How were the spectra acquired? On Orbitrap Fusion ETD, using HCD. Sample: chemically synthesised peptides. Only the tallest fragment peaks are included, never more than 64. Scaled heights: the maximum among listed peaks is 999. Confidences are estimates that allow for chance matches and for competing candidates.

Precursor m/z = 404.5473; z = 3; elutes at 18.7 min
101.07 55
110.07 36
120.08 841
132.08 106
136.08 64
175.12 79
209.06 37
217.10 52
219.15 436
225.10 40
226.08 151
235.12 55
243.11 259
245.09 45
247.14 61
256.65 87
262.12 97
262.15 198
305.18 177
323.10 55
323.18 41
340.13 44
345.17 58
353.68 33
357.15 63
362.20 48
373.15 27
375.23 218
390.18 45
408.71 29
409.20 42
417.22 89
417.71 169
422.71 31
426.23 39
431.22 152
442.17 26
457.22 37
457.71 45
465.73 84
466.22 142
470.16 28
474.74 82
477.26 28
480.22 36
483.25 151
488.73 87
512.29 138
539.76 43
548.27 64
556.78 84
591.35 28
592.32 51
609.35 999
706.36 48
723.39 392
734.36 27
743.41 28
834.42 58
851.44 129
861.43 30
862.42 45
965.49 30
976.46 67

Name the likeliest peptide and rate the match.
VFNQNPHLSR
Est. probability: 0.99

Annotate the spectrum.
609.35 y5 | 120.08 immonium F | 219.15 a2 | 723.39 y6 | 243.11 int NQ | 375.23 y3 | 262.15 y2 | 305.18 y5++ | 417.71 y7-NH3++ | 483.25 y8++ | 512.29 y4 | 851.44 y7 | 262.12 int FN | 417.22 y7-H2O++ | 256.65 y4++ | 556.78 y9++ | 474.74 y8-NH3++ | 175.12 y1 | 548.27 y9-NH3++ | 357.15 int NQN | 247.14 b2 | 834.42 y7-NH3 | 101.07 immonium Q | 235.12 int PH | 592.32 y5-NH3 | 362.20 y6++ | 706.36 y6-NH3 | 390.18 int FNQ | 426.23 y7++ | 110.07 immonium H | 353.68 y6-NH3++ | 965.49 y8

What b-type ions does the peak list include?
b2.